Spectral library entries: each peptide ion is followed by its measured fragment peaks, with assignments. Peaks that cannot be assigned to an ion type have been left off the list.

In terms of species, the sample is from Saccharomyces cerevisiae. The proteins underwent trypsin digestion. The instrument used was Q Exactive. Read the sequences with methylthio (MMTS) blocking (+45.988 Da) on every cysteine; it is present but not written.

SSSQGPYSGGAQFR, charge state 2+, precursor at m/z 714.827
- 101.071		5 "immonium Q"
- 120.080		4 "immonium F"
- 136.075		5 "immonium Y"
- 147.075		13 "a2"
- 175.071		21 "b2"
- 175.118		17 "y1"
- 188.102		4 "SQ-CO internal"
- 198.087		6 "SQ-H2O internal"
- 216.097		23 "SQ internal"
- 233.128		7 "PY-CO internal"
- 244.092		18 "b3-H2O"
- 261.119		15 "PY internal"
- 322.184		8 "y2"
- 447.180		6 "b5"
- 450.245		5 "y3"
- 578.300		8 "y5"
- 635.321		73 "y6"
- 722.355		54 "y7"
- 885.409		15 "y8"
- 982.469		87 "y9"
- 1039.491		100 "y10"
Assignment confidence: very strong, 99%